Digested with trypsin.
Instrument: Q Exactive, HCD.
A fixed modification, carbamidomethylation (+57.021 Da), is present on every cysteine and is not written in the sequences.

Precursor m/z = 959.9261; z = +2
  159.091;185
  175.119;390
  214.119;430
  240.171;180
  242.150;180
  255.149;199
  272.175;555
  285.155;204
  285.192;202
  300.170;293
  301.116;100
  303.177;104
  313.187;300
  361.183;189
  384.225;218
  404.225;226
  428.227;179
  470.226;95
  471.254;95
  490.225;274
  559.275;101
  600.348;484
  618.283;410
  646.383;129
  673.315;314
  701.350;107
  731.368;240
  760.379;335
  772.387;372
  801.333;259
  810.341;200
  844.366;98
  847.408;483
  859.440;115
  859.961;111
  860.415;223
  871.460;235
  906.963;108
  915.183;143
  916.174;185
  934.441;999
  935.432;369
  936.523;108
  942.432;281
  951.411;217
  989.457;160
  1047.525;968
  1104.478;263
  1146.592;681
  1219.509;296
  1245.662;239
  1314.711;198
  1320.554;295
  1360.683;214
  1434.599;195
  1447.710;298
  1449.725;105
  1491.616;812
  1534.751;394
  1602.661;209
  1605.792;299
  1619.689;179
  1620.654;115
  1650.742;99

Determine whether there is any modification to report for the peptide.
Modifications to report: none.

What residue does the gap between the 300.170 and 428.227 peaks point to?
The gap equals 128.057 and corresponds to glutamine (Q), which has a residue mass of 128.059.

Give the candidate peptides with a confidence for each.
WLQGNTDDEEIQEADR
How sure: 99%

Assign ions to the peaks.
159.091 is immonium W, 175.119 is y1, 272.175 is a2, 300.170 is b2, 361.183 is y3, 428.227 is b3, 490.225 is y4, 618.283 is y5, 731.368 is y6, 801.333 is y14-H2O²⁺, 810.341 is y14²⁺, 860.415 is y7, 951.411 is p-NH3²⁺, 989.457 is y8, 1104.478 is y9, 1219.509 is y10, 1320.554 is y11, 1434.599 is y12, 1491.616 is y13, 1602.661 is y14-NH3, 1619.689 is y14
Likely also present: AAAVASSDVVLSSCPVTQR, 2+, precursor 959.49. Ions: 214.119 is b3, 303.177 is y2, 313.187 is b4, 384.225 is b5, 404.225 is y3, 471.254 is b6, 600.348 is y5, 673.315 is b8, 760.379 is y6, 772.387 is b9, 847.408 is y7, 934.441 is y8, 1047.525 is y9, 1146.592 is y10, 1245.662 is y11, 1360.683 is y12, 1534.751 is y14, 1605.792 is y15